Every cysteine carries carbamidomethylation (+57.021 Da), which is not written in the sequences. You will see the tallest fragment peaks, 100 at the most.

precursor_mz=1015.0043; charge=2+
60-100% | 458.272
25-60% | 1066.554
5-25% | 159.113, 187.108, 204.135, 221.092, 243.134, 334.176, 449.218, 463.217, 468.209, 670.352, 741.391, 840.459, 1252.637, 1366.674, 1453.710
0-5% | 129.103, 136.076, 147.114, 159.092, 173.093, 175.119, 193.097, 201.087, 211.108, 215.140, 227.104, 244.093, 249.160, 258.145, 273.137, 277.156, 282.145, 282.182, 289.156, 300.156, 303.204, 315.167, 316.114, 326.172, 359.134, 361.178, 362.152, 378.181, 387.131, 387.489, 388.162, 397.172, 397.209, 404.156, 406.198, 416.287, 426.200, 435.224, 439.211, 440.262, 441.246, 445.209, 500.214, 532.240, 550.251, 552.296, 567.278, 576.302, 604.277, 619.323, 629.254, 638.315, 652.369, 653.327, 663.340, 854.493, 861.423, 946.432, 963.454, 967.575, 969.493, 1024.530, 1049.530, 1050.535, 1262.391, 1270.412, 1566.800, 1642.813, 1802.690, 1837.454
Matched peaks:
175.119: y1 +R
458.272: y4 +PSV
670.352: y6 +PD
741.391: y7 +A
840.459: y8 +V
969.493: y9 +E
1066.554: y10 +P
1252.637: y11 +W
1366.674: y12 +N
1453.710: y13 +S
1566.800: y14 +L
221.092: b2 +GY
334.176: b3 +L
463.217: b4 +E
576.302: b5 +L
663.340: b6 +S
963.454: b8 +NW
440.262: y4-H2O
441.246: y4-NH3
653.327: y6-NH3
1049.530: y10-NH3
445.209: b4-H2O
946.432: b8-NH3
193.097: a2
435.224: a4
159.113: int(SV-CO)
187.108: int(SV)
215.140: int(LE-CO)
227.104: int(PE)
243.134: int(LE)
249.160: int(YL-CO)
277.156: int(YL)
282.145: int(EVA-H2O)
300.156: int(EVA)
315.167: int(LSN)
326.172: int(PEV)
388.162: int(SNW)
397.172: int(PDPS)
397.209: int(PEVA)
406.198: int(YLE)
136.076: Y immonium
159.092: W immonium
1050.535: y10-NH3 iso1
Leading candidate: GYLELSNWPEVAPDPSVR, 99%
Chemical formula: C92H137N23O29
Calculated mass: 2027.9953 Da
Precursor mass error: -0.6 ppm
Matched intensity: 76%
Cleavages seen: 13 of 17
Protein: AP-3 complex subunit beta-1 (AP3B1, O00203)
Species: Homo sapiens
Residues whose order the peaks leave open: G1-Y2, P13-D14, P15-V17

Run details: Sampled organism(s): Homo sapiens. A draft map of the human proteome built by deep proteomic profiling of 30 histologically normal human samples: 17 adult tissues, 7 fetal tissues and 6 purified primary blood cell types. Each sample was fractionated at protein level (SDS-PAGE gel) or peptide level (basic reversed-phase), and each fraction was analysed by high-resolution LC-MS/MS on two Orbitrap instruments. Conditions of this sample: clinical group: histologically normal; time: adult; material: monocytes; extract: basic reversed-phase peptide fractionation; method: basic reversed-phase fractionation, LTQ Orbitrap Elite; fraction: 27. Which fragmentation method? HCD.